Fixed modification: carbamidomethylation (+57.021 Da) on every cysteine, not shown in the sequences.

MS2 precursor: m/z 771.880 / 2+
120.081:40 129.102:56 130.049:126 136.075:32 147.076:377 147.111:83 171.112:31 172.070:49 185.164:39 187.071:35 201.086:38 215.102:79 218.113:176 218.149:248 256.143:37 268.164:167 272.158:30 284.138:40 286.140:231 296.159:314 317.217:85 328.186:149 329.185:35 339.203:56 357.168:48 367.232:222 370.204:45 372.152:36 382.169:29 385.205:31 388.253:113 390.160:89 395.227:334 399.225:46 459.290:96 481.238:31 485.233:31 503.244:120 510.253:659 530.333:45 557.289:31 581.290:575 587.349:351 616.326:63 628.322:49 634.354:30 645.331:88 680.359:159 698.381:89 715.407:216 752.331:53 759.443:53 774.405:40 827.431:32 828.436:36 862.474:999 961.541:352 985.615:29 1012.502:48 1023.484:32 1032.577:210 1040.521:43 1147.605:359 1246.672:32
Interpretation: GNNPWSLSALLGDAQ
Conf.: 0.90
Modifications: none
Calculated mass: 1541.7474 Da
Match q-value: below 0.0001
Stretches of unproven order: G1-N2, N3-L7, S8-A9, G12-D13
Matched peaks:
120.081 40 none
129.102 56 none
130.049 126 y1-NH3
136.075 32 none
147.076 377 y1
147.111 83 none
171.112 31 none
172.070 49 b2
185.164 39 none
187.071 35 none
201.086 38 y2-NH3
215.102 79 none
218.113 176 y2
218.149 248 none
256.143 37 none
268.164 167 none
272.158 30 none
284.138 40 none
286.140 231 none
296.159 314 none
317.217 85 none
328.186 149 none
329.185 35 none
339.203 56 none
357.168 48 none
367.232 222 none
370.204 45 none
372.152 36 y4-H2O
382.169 29 none
385.205 31 none
388.253 113 none
390.160 89 y4
395.227 334 none
399.225 46 none
459.290 96 none
481.238 31 none
485.233 31 y5-H2O
503.244 120 y5
510.253 659 none
530.333 45 none
557.289 31 none
581.290 575 none
587.349 351 none
616.326 63 y6
628.322 49 none
634.354 30 none
645.331 88 none
680.359 159 none
698.381 89 none
715.407 216 none
752.331 53 b7-NH3
759.443 53 none
774.405 40 y8
827.431 32 none
828.436 36 none
862.474 999 none
961.541 352 none
985.615 29 none
1012.502 48 none
1023.484 32 b10-NH3
1032.577 210 none
1040.521 43 b10
1147.605 359 none
1246.672 32 none

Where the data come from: Proteins were subjected to digestion with trypsin. These are HCD spectra acquired on Orbitrap Exploris 480.